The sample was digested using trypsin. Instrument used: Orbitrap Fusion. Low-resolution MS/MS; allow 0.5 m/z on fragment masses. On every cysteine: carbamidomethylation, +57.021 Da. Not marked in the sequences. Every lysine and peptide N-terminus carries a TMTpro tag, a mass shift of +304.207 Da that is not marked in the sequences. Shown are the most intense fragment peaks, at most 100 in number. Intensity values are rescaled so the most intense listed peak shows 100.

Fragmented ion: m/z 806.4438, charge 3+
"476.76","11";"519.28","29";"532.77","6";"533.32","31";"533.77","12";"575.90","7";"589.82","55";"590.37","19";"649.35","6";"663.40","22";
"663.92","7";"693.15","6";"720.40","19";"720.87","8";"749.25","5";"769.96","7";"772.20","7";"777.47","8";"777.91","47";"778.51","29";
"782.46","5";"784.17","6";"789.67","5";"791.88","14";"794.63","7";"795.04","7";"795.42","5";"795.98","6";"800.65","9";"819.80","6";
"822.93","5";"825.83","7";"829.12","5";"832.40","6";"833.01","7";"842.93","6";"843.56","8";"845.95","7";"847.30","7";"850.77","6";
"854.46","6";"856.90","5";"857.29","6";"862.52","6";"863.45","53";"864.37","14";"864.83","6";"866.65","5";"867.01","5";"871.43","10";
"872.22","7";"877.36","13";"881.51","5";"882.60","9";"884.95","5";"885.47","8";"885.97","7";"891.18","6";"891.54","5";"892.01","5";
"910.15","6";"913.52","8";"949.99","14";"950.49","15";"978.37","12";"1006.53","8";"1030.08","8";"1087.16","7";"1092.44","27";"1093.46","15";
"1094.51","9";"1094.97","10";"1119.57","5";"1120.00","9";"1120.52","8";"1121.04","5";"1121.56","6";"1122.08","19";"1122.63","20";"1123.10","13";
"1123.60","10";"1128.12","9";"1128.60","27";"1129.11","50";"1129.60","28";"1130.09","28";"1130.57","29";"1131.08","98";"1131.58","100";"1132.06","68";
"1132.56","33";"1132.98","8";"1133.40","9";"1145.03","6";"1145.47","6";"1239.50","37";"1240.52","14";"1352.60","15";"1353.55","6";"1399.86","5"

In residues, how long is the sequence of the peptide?
Peptide length = 15 residues.

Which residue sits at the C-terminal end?
R, arginine.

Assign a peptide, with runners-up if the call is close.
TKNLLFNDNTECLAR (0.99)

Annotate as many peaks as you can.
589.82 = b5++, 863.45 = y7, 777.91 = b8++, 1239.50 = y10, 533.32 = b4++, 519.28 = y4, 1092.44 = y9, 663.40 = b6++, 720.40 = b7++, 1122.08 = b14++, 1352.60 = y11, 1093.46 = y9 isotope, 950.49 = b11++, 1240.52 = y10 isotope, 864.37 = y7 isotope, 978.37 = y8, 476.76 = b3++, 800.65 = prec-H2O+++, 885.47 = b10++, 1006.53 = y14++, 1030.08 = b12++, 1353.55 = y11 isotope, 749.25 = y6

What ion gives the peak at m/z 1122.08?
That's b14++ at m/z 1122.08, in other words the first 14 residues (TKNLLFNDNTECLA), charge 2+.

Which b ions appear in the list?
b3, b4, b5, b6, b7, b8, b10, b11, b12 and b14.

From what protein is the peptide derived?
Lactotransferrin (LTF, F7BYZ5), residues 694 to 708 (other genes whose proteins hold it: 1).

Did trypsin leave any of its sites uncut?
Yes: after K2 (1 in all).